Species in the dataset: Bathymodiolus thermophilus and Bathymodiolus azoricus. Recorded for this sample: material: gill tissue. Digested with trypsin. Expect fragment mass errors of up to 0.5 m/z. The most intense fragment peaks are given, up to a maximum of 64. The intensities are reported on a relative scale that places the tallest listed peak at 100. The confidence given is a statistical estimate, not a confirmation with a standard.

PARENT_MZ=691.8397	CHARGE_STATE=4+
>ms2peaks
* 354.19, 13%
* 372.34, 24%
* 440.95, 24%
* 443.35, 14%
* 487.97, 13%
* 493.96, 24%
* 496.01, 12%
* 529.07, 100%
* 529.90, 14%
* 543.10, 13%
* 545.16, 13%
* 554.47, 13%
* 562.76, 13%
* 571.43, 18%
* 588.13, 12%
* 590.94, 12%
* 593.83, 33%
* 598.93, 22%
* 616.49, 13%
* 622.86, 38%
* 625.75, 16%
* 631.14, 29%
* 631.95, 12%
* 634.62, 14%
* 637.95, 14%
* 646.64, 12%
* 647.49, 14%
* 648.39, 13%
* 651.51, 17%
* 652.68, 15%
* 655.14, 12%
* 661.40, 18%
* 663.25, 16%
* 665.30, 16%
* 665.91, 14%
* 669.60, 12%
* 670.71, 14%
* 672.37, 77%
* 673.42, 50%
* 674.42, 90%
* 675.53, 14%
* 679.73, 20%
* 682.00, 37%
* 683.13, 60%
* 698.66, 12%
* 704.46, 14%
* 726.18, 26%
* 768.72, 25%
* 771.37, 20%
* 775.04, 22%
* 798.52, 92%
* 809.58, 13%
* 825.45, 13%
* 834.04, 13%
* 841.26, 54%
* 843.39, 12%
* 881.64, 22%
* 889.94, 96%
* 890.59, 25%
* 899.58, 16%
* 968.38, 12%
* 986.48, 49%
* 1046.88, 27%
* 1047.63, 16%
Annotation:
y(3)-H2O 354.19
y(3) 372.34
y(4) 443.35
y(5) 571.43
y(6) 672.37
y(7) 771.37
b(17)++ 834.04
y(16)++ 889.94
y(8) 899.58
b(11) 986.48
Top candidate: SQGGASQQGGQPQQQAQQAQVTQAQPK
Reliability: strong
Mods: none
Molecular formula: C111H182N40O43
Theoretical neutral mass: 2763.3284 Da
Precursor error: +0.5 ppm
Explained intensity: 21%
Backbone bonds with an ion: 8 of 26
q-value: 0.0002
Precursor neutral mass: 2763.330 Da
Residues the ladder does not order: S1-Q11, P12-Q17, Q18-A19, Q25-K27